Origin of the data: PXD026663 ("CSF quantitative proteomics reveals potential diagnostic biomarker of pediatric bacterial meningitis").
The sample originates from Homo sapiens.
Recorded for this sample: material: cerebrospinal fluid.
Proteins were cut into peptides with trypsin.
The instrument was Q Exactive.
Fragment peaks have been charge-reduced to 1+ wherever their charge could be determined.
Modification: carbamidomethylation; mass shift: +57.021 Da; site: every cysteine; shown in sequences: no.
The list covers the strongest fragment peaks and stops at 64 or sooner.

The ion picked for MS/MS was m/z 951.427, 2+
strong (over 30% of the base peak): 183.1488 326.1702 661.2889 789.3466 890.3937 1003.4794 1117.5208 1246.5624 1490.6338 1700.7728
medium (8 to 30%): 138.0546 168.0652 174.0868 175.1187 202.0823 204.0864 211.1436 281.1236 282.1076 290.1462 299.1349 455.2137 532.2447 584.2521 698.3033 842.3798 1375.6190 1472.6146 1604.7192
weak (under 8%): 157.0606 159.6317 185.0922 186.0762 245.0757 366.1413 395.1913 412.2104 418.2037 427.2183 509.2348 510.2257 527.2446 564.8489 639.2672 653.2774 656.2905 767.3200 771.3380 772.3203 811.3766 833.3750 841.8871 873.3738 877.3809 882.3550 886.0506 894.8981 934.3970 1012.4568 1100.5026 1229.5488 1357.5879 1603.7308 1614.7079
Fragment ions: 175.1187 y1+ +R | 290.1462 y2+ +D | 418.2037 y3+ +Q | 532.2447 y4+ +N | 661.2889 y5+ +E | 789.3466 y6+ +Q | 890.3937 y7+ +T | 1003.4794 y8+ +L | 1117.5208 y9+ +N | 1246.5624 y10+ +E | 1375.6190 y11+ +E | 1490.6338 y12+ +D | 1603.7308 y13+ +L | 1700.7728 y14+ +P | 202.0823 b2+ +NS | 299.1349 b3+ +P | 527.2446 b5+ +LD | 656.2905 b6+ +E | 1012.4568 b9+ +ENL | 771.3380 y6-H2O+ | 772.3203 y6-NH3+ | 873.3738 y7-NH3+ | 1100.5026 y9-NH3+ | 1229.5488 y10-NH3+ | 1357.5879 y11-H2O+ | 1472.6146 y12-H2O+ | 841.8871 y14-H2O++ | 842.3798 y14-NH3++ | 281.1236 b3-H2O+ | 282.1076 b3-NH3+ | 395.1913 b4-NH3+ | 509.2348 b5-H2O+ | 639.2672 b6-NH3+ | 767.3200 b7-H2O+ | 882.3550 b8-NH3+ | 174.0868 a2+ | 183.1488 internal PL-CO | 185.0922 internal SP | 211.1436 internal PL | 245.0757 internal DE | 326.1702 internal PLD | 455.2137 internal PLDE | 584.2521 internal PLDEE | 698.3033 internal PLDEEN
Rank 1: NSPLDEENLTQENQDR 0.99
Bond coverage: 14 of 15
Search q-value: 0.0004
Protein's organism: Homo sapiens
Measured neutral mass: 1900.839 Da
Specificity: one end was not made by the enzyme
Stretches of unproven order: N1-S2